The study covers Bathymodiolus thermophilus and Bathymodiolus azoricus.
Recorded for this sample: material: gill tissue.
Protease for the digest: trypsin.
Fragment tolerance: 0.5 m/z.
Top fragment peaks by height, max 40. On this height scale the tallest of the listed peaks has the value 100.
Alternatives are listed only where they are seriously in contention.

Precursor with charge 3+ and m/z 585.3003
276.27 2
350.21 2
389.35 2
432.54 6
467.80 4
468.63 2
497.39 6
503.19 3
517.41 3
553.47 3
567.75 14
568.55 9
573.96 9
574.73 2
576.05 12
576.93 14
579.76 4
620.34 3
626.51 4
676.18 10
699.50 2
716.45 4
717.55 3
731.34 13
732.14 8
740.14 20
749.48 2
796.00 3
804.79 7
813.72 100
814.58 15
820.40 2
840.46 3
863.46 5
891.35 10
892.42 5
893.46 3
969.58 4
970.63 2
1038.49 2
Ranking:
1) KFQTDEAAFQAQNKK (0.99)
PTMs: none
Elemental formula: C77H120N22O25
Monoisotopic mass: 1752.8795 Da
Matched intensity: 60%
Observed mass: 1752.879 Da
Stretches of unproven order: T4-D5, Q10-A11, N13-K15
Matched peaks:
276.27 2 b2
350.21 2 ?
389.35 2 y3
432.54 6 y7²⁺
467.80 4 y8²⁺
468.63 2 ?
497.39 6 ?
503.19 3 y9²⁺
517.41 3 y4
553.47 3 ?
567.75 14 y10²⁺
568.55 9 ?
573.96 9 ?
574.73 2 ?
576.05 12 ?
576.93 14 ?
579.76 4 ?
620.34 3 b5
626.51 4 ?
676.18 10 y12²⁺
699.50 2 ?
716.45 4 y6
717.55 3 ?
731.34 13 ?
732.14 8 ?
740.14 20 y13²⁺
749.48 2 b6
796.00 3 ?
804.79 7 ?
813.72 100 y14²⁺
814.58 15 ?
820.40 2 b7
840.46 3 ?
863.46 5 y7
891.35 10 b8
892.42 5 b8 13C
893.46 3 ?
969.58 4 ?
970.63 2 ?
1038.49 2 b9